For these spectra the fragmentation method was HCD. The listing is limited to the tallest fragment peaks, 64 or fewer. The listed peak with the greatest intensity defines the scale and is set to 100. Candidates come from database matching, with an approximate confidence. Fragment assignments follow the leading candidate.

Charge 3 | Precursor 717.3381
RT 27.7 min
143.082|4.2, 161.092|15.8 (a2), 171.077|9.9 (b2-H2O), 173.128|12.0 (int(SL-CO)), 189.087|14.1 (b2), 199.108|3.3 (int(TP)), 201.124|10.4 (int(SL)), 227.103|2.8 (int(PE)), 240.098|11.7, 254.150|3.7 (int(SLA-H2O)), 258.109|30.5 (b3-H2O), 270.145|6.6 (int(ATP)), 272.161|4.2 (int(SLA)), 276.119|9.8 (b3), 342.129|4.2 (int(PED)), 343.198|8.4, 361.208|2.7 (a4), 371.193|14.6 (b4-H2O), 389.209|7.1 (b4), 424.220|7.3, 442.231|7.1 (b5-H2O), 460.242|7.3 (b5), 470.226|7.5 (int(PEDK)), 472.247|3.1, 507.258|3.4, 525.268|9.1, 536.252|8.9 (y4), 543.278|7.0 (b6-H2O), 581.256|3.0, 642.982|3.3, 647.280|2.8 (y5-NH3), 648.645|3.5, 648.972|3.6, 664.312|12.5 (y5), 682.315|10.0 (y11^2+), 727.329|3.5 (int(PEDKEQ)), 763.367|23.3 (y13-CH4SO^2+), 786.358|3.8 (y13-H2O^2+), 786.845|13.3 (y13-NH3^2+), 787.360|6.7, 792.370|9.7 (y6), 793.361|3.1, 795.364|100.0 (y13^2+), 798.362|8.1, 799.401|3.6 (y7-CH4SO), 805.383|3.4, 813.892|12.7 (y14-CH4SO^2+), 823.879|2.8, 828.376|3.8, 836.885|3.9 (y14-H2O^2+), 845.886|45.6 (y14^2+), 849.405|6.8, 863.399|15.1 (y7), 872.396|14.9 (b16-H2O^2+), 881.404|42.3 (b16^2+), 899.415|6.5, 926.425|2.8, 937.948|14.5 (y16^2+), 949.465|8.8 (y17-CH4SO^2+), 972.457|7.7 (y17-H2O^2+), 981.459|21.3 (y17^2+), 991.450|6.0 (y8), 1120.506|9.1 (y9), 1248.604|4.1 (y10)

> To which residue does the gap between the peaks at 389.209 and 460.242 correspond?
The spacing of 71.033 matches alanine (A), whose residue mass is 71.037.

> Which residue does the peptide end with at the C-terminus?
Lysine, i.e. K.

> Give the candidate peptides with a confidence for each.
TSSLATPEDKEQAQQM[Oxidation]NQK
Confidence: firm